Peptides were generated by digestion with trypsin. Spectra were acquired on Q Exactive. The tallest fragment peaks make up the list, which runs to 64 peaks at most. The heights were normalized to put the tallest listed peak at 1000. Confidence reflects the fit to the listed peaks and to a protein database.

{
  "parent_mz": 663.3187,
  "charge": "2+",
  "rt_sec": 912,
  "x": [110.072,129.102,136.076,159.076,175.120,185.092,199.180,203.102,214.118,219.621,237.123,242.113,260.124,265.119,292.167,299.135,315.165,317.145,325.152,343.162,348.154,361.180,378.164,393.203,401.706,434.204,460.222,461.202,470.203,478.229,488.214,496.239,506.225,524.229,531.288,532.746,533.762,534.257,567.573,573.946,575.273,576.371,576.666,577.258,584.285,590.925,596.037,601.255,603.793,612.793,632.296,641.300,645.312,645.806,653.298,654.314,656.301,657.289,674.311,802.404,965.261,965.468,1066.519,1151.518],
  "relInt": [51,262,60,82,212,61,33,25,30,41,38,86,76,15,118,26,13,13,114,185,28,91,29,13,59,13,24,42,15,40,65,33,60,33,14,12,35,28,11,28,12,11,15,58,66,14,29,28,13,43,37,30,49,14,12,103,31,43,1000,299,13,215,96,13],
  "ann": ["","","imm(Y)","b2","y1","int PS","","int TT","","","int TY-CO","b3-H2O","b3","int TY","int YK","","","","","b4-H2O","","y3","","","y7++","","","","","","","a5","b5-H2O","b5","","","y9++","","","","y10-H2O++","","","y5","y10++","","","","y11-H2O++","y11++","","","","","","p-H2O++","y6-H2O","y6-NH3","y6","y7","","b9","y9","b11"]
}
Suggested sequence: TGTTYKPSEADR (confidence 99%)
Mods: none; Formula: C55H88N16O22; Intensity explained: 73%; Precursor neutral mass: 1324.623 Da; Stretches of unproven order: T4-Y5, S8-E9, A10-D11